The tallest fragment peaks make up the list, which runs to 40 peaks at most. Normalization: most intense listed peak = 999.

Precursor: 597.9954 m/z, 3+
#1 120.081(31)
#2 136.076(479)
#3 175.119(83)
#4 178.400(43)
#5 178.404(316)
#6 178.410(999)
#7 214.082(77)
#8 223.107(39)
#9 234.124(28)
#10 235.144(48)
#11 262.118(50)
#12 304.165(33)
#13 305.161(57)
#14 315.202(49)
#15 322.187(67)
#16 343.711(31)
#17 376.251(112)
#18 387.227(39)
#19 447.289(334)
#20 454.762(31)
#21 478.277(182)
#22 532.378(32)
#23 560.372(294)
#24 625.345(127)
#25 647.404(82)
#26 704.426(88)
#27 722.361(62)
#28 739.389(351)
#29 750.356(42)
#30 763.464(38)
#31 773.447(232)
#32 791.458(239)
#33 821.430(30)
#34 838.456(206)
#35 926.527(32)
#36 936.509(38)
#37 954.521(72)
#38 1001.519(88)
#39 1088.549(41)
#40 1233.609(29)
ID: [TMTpro]-AALSGSYVNFGVFR
Posterior probability: 99%
Modifications: a TMTpro tag on the N-terminus | Formula: C77[13C]7H127N19[15N]2O22 | Theoretical neutral mass: 1790.9640 Da | Error: +0.2 ppm | Bond coverage: 12 of 13 | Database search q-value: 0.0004 | Protein match: Exportin-7 (XPO7, Q9UIA9)
Labelled peaks:
#1 120.081(31) immonium F
#2 136.076(479) immonium Y
#3 175.119(83) y(1)
#4 178.400(43) ?
#5 178.404(316) ?
#6 178.410(999) ?
#7 214.082(77) ?
#8 223.107(39) ?
#9 234.124(28) NF-CO internal
#10 235.144(48) ?
#11 262.118(50) NF internal
#12 304.165(33) FGV internal
#13 305.161(57) y(2)-NH3
#14 315.202(49) ?
#15 322.187(67) y(2)
#16 343.711(31) ?
#17 376.251(112) b(1)
#18 387.227(39) ?
#19 447.289(334) b(2)
#20 454.762(31) ?
#21 478.277(182) y(4)
#22 532.378(32) a(3)
#23 560.372(294) b(3)
#24 625.345(127) y(5)
#25 647.404(82) b(4)
#26 704.426(88) b(5)
#27 722.361(62) y(6)-NH3
#28 739.389(351) y(6)
#29 750.356(42) ?
#30 763.464(38) a(6)
#31 773.447(232) b(6)-H2O
#32 791.458(239) b(6)
#33 821.430(30) y(7)-NH3
#34 838.456(206) y(7)
#35 926.527(32) a(7)
#36 936.509(38) b(7)-H2O
#37 954.521(72) b(7)
#38 1001.519(88) y(8)
#39 1088.549(41) y(9)
#40 1233.609(29) ?

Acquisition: The sample comes from Homo sapiens. enzyme=trypsin. The measurements used Orbitrap Fusion Lumos as the mass spectrometer and HCD for fragmentation.